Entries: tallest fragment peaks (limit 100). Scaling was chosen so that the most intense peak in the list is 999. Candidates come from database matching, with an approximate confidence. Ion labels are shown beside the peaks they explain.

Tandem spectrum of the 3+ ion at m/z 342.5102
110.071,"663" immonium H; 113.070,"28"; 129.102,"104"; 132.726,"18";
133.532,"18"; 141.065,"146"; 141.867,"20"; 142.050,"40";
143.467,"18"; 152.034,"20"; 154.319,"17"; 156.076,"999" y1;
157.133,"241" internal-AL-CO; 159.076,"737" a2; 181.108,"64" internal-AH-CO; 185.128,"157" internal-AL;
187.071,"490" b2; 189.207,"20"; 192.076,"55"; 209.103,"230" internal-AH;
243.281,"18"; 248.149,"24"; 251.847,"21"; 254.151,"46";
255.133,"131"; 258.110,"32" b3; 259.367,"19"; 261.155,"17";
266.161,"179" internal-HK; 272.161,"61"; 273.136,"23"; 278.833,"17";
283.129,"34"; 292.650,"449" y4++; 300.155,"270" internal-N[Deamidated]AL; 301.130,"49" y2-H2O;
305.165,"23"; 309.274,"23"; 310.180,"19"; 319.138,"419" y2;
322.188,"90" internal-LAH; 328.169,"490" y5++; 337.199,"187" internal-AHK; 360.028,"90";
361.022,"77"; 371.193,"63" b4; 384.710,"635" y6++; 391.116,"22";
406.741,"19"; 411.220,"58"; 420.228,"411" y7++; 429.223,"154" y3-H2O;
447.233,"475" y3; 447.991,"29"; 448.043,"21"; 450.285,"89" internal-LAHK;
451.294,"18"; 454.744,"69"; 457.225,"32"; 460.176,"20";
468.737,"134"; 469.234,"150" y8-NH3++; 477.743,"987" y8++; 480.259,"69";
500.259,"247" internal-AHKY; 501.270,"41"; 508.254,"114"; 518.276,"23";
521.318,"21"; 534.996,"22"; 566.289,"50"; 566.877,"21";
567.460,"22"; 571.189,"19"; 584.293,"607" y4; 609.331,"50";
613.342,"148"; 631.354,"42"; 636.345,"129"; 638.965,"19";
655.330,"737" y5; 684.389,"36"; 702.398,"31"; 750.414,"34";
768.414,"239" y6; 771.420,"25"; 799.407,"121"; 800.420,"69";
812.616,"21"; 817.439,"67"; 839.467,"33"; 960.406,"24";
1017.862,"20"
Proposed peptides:
  AN[Deamidated]ALAHKYH: very strong, 99%
Mods: deamidation on N2 | Precursor mass error: -0.3 ppm | Intensity explained: 79% | Bonds covered: 8 of 8 | Measured neutral mass: 1024.509 Da

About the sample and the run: The analysed material came from Homo sapiens. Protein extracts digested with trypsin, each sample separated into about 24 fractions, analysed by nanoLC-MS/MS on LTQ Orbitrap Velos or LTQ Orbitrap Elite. The technique used to fragment the peptides was HCD.